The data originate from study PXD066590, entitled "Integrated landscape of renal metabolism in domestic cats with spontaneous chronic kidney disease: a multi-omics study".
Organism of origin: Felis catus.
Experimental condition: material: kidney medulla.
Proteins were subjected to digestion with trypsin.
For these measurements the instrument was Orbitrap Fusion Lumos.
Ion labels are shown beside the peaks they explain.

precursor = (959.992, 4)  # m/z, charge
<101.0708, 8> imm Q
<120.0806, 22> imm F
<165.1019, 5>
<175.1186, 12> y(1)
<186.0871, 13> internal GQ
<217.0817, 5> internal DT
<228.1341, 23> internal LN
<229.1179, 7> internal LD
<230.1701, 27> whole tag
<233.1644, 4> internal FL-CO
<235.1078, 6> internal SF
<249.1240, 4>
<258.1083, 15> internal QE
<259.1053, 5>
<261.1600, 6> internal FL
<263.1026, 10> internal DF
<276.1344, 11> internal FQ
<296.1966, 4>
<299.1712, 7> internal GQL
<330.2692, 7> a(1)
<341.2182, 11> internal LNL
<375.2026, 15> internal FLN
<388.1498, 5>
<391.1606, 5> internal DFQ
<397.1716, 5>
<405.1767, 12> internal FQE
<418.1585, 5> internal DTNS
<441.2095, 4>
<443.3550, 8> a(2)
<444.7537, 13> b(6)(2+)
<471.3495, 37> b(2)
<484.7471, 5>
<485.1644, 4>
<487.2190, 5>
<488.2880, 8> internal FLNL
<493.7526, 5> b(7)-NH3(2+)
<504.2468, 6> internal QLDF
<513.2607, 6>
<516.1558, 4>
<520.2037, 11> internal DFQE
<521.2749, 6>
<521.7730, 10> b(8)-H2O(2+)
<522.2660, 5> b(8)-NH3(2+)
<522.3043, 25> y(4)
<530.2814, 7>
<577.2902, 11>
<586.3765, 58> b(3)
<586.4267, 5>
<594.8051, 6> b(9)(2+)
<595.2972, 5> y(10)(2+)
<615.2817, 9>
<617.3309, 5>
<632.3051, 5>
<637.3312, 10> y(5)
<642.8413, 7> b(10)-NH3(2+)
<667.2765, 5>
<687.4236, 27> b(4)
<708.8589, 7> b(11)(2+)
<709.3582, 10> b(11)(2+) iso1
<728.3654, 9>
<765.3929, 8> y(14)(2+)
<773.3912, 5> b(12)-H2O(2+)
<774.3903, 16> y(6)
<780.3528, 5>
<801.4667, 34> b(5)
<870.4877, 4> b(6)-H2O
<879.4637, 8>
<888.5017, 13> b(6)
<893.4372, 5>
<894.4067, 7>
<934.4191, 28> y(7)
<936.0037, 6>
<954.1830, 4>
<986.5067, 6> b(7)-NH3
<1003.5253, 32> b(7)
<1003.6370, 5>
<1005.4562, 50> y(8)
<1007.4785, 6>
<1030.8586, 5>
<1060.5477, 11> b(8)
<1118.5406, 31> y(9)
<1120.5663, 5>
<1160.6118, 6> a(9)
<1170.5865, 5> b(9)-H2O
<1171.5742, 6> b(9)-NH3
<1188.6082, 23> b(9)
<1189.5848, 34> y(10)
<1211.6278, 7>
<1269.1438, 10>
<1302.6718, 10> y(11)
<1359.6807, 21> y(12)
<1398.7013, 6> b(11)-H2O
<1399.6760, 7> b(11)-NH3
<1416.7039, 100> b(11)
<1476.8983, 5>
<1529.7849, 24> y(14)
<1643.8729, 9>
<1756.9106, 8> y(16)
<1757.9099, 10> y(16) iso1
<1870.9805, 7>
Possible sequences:
1. K[+229.1629]LDTNSDGQLDFQEFLNLIGGLAIAC[+57.0215]HDSFLR: 0.99
PTMs: a TMT 6/10/11-plex tag on K1 and carbamidomethylation on C26
Molecular formula: C167[13C]4H267N44[15N]O53S
Theoretical neutral mass: 3835.9406 Da
Protein: Protein S100 (S100A11, A0ABI7ZF55)
Residues: 66-97
Organism: Felis catus
Residues the ladder does not order: K1-L2, L10-D11, F12-L16, N17-L18, I19-G20, S29-L31